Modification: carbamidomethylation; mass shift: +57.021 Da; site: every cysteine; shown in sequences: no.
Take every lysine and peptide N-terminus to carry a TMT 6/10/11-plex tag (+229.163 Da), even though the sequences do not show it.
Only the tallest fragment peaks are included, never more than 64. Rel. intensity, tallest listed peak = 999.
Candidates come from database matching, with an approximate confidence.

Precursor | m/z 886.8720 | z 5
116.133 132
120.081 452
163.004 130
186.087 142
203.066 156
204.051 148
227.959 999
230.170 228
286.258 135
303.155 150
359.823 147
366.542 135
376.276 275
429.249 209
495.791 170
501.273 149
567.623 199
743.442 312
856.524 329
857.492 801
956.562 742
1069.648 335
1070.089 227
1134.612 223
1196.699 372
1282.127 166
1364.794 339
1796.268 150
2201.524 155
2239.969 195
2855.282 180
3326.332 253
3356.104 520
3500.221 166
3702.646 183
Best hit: TLLGQDVIFLSDCVGSEVEAACKDPAPGSVILLENVR
Probability: 90%
Next best: none
Chemical formula: C188[13C]8H323N47[15N]2O62S2; Monoisotopic mass: 4429.3279 Da; Cleavages seen: 9 of 36; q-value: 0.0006; Organism: Drosophila melanogaster; Observed mass: 4429.324 Da
Assignments:
- 743.442: y6
- 856.524: y7
- 1196.699: y11
- 1364.794: y13
- 1070.089: y18(2+)
- 1134.612: y19(2+)
- 857.492: b6
- 956.562: b7
- 1069.648: b8
- 186.087: int. GQ
- 203.066: int. SD
- 120.081: immonium F
- 230.170: intact tag

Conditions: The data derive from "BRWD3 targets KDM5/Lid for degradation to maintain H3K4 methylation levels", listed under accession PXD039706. The sample was obtained from Drosophila melanogaster. The digestion used trypsin. The instrument in this experiment was Orbitrap Fusion; ions were fragmented by HCD.